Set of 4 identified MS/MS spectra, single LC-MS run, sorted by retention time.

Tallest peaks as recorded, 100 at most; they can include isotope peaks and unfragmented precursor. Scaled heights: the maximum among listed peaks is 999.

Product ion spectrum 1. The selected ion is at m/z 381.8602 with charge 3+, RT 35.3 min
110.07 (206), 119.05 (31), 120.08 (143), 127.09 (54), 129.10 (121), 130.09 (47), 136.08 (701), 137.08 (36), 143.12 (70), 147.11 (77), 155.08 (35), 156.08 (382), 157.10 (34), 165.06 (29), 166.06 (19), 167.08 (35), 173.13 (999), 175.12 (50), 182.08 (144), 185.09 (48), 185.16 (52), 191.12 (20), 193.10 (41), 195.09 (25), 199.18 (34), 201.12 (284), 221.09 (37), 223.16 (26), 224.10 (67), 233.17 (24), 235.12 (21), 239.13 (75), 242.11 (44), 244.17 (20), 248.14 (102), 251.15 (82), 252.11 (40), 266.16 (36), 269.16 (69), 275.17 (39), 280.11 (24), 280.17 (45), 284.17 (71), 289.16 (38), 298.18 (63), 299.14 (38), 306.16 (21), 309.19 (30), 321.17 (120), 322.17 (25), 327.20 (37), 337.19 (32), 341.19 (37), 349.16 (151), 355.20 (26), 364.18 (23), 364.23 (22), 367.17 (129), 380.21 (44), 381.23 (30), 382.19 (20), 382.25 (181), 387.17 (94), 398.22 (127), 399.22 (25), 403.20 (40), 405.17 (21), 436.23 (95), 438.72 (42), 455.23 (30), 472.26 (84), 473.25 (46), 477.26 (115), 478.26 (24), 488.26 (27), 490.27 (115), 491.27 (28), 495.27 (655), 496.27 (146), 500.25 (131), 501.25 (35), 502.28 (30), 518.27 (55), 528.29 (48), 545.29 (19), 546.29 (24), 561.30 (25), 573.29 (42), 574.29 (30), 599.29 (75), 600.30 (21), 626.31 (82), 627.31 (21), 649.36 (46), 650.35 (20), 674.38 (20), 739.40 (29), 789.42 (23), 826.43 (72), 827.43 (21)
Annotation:
147.11  y1 +K
284.17  y2 +H
341.19  y3 +G
398.22  y4 +G
495.27  y5 +P
248.14  y5^2
626.31  y6 +M
739.40  y7 +L
826.43  y8 +S
221.09  b2 +YG
518.27  b5 +PSL
129.10  y1-18
130.09  y1-17
266.16  y2-18
380.21  y4-18
387.17  b4-18
500.25  b5-18
193.10  a2
490.27  a5
224.10  internal-GPS-18
242.11  internal-GPS
252.11  internal-GGH
280.17  internal-PSL-18
298.18  internal-PSL
349.16  internal-PGGH
355.20  internal-GPSL
110.07  imm(H)
136.08  imm(Y)
137.08  imm(Y) M+1
399.22  y4 M+1
491.27  a5 M+1
496.27  y5 M+1
501.25  b5-18 M+1
627.31  y6 M+1
827.43  y8 M+1
ID: YGPSLMPGGHK (confidence 0.99)
Share of listed intensity explained: 44%

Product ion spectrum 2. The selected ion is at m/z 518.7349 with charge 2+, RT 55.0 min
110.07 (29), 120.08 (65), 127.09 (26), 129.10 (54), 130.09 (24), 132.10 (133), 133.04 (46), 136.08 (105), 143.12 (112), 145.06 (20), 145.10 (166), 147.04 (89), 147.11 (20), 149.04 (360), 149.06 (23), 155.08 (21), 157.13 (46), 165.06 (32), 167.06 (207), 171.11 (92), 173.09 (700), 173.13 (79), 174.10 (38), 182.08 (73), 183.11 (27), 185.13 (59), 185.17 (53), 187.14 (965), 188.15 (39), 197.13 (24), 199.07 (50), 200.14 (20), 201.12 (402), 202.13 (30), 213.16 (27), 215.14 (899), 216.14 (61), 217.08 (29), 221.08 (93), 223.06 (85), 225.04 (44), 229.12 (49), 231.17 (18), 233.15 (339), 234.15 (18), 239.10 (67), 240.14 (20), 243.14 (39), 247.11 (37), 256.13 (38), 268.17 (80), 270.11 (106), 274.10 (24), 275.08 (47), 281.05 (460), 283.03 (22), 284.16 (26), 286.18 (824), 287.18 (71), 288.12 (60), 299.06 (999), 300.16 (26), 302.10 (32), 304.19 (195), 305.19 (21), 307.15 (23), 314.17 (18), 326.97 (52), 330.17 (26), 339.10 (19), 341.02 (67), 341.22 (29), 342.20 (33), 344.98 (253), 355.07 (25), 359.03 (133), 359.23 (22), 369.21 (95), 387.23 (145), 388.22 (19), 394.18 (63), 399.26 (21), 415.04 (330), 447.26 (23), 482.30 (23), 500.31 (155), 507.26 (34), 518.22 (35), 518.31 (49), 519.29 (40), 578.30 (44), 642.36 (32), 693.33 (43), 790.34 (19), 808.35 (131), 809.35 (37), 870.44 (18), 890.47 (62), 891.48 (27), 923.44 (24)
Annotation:
147.11  y1 +K
307.15  y2 +C[Carbamidomethyl]
394.18  y3 +S
507.26  y4 +L
578.30  y5 +A
693.33  y6 +D
808.35  y7 +D
229.12  b2 +DL
129.10  y1-18
130.09  y1-17
790.34  y7-18
201.12  a2
133.04  imm(C(cam))
202.13  a2 M+1
809.35  y7 M+1
ID: DLDDALSC[Carbamidomethyl]K (confidence 0.90)
Share of listed intensity explained: 9%

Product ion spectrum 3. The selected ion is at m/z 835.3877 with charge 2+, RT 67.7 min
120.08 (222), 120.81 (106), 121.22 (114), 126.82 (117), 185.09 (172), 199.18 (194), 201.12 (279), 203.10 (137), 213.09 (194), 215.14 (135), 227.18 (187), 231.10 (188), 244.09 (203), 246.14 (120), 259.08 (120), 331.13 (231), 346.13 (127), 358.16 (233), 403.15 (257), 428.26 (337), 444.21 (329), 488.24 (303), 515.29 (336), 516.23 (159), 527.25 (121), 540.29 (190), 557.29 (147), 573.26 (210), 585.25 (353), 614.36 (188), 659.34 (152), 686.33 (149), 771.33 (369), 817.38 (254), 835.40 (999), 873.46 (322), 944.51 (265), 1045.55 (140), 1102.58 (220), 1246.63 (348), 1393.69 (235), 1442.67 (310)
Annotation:
428.26  y4
515.29  y5 +S
614.36  y6 +V
873.46  y8 +C[Carbamidomethyl]V
944.51  y9 +A
1045.55  y10 +T
1102.58  y11 +G
1246.63  y13 +GS
1393.69  y14 +F
213.09  b2-64
259.08  b2-18
120.08  imm(F)
ID: EM[Oxidation]FGSGTAC[Carbamidomethyl]VVSPVGR (confidence 0.99)
Share of listed intensity explained: 30%

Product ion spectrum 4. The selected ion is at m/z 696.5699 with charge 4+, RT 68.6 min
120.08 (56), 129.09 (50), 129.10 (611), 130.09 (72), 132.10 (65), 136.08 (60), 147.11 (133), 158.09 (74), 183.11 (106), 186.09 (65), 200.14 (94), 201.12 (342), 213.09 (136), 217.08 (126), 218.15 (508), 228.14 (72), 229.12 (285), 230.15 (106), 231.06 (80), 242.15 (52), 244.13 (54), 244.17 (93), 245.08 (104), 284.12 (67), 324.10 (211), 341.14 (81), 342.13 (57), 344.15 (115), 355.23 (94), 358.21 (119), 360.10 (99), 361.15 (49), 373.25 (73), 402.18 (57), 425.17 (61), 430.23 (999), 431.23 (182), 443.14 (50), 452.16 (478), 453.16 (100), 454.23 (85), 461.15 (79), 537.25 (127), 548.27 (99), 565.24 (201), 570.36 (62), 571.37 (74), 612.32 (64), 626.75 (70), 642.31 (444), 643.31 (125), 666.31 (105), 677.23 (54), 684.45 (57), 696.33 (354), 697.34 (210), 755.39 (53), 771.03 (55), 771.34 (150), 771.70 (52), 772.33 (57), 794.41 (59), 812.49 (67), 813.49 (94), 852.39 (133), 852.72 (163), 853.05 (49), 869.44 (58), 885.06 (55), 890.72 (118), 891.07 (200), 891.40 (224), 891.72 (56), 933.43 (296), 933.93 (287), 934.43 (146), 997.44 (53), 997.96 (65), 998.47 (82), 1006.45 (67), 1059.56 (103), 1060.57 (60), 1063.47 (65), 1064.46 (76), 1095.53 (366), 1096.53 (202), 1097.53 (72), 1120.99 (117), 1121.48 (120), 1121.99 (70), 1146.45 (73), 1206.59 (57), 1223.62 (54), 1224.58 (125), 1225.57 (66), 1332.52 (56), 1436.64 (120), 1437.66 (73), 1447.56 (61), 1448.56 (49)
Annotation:
147.11  y1 +K
218.15  y2 +A
430.23  y4 +PD
642.31  y6 +PD
755.39  y7 +I
869.44  y8 +N
998.47  y9 +E
1095.53  y10 +P
548.27  y10^2
1223.62  y11 +K
612.32  y11^2
933.43  y16^2
771.03  y20^3
852.39  y22^3 +DE
890.72  y23^3 +D
229.12  b2 +ID
344.15  b3 +D
129.10  y1-18
130.09  y1-17
200.14  y2-18
1206.59  y11-17
997.44  b9-18
201.12  a2
284.12  internal-PDA
341.14  internal-PEN
360.10  internal-DDE
425.17  internal-PDPD
454.23  internal-PENI
461.15  internal-DDET
666.31  internal-PENIPD
431.23  y4 M+1
643.31  y6 M+1
933.93  y16^2 M+1
934.43  y16^2 M+2
1096.53  y10 M+1
1097.53  y10 M+2
ID: IDDETDTKPEDWDKPENIPDPDAK (confidence 0.99)
Share of listed intensity explained: 51%

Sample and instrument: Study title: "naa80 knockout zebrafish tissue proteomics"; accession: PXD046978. Sampled organism(s): Danio rerio. Conditions of this sample: material: gut; genotype: wild type. Proteins were cut into peptides with trypsin. Measured on Orbitrap Exploris 480 (HCD).